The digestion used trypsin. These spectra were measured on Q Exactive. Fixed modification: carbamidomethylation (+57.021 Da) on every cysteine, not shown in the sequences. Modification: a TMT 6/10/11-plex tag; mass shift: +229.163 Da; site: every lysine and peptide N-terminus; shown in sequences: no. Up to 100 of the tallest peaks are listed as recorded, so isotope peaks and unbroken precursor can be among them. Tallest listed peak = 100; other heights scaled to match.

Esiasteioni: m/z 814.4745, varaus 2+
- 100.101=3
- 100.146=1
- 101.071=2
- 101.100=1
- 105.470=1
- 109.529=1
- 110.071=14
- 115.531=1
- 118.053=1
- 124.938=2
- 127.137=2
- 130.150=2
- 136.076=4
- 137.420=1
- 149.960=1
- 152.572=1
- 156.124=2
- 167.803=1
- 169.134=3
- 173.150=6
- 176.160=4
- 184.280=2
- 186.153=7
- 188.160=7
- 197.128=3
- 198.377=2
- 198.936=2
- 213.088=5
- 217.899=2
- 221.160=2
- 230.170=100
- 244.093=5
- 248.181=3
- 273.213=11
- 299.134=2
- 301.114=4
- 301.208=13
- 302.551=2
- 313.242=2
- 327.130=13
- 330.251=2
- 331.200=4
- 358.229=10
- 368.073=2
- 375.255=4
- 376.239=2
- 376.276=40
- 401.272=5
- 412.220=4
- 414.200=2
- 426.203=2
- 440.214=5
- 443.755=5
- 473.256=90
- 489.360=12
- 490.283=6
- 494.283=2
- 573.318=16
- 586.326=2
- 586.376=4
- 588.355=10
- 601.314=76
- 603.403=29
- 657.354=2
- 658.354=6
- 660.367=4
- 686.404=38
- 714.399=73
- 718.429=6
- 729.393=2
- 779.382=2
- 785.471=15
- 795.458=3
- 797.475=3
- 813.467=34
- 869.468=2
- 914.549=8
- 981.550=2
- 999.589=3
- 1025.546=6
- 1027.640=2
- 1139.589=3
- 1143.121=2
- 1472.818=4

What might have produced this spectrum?
1. AGDQLVPDNLK, 0.99

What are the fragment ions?
y1 +K 376.276
y2 +L 489.360
y3 +N 603.403
y4 +D 718.429
y6 +VP 914.549
y7 +L 1027.640
b1 +A 301.208
b2 +G 358.229
b3 +D 473.256
b4 +Q 601.314
b5 +L 714.399
b8 +VPD 1025.546
b9 +N 1139.589
y3-NH3 586.376
y5-H2O 797.475
b6-H2O 795.458
a1 273.213
a4 573.318
a5 686.404
int VP-CO 169.134
int VP 197.128
int PD 213.088
int DQ 244.093
int GDQ 301.114
int PDN 327.130
int GDQL 414.200
int PDNL 440.214
imm(Q) 101.071
tag ion 230.170
reporter 127.137

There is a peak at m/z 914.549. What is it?
What appears at m/z 914.549 is y6, namely the last 6 residues (VPDNLK), charge 1+.

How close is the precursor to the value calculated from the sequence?
The expected m/z is 814.4746, making the error -0.1 ppm.

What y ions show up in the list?
y1, y2, y3, y4, y6 and y7.

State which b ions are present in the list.
b1, b2, b3, b4, b5, b8 and b9.